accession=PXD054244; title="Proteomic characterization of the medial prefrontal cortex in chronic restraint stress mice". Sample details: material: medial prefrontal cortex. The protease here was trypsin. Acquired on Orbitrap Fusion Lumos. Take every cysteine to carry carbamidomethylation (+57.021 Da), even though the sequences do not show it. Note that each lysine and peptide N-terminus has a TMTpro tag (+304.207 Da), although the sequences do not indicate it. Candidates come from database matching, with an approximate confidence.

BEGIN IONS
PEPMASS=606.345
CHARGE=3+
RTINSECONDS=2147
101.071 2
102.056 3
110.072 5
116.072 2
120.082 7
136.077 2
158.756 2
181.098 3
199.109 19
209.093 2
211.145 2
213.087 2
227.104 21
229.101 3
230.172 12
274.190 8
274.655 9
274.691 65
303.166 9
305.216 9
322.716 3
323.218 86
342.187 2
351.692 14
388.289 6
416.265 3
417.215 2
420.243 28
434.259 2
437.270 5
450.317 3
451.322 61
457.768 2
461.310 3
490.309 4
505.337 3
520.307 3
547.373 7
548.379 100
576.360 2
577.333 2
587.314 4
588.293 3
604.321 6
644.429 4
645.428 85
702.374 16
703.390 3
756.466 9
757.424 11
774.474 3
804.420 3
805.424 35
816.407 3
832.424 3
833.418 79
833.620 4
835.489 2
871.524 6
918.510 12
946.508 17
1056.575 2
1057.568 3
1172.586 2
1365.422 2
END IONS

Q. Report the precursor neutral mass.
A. From (m/z − 1.00728) × 3 we get 1816.013 Da.

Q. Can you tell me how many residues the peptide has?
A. Residues: 11.

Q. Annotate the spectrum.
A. y_1 +K (451.322); y_2 +P (548.379); y_2^2 (274.691); y_3 +P (645.428); y_3^2 (323.218); y_4 +E (774.474); y_5 +P (871.524); b_1 +D (420.243); b_4 +QGP (702.374); b_5 +M (833.418); b_6 +L (946.508); y_4-H2O (756.466); b_3-H2O (587.314); b_3-NH3 (588.293); a_2 (520.307); a_3 (577.333); a_5 (805.424); a_6 (918.510); int PE-CO (199.109); int PE-H2O (209.093); int LP (211.145); int PE (227.104); int PM (229.101); int PML (342.187); Q immonium (101.071); E immonium (102.056); tag ion (305.216)

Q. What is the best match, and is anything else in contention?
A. {"DQGPMLPEPPK": 0.99}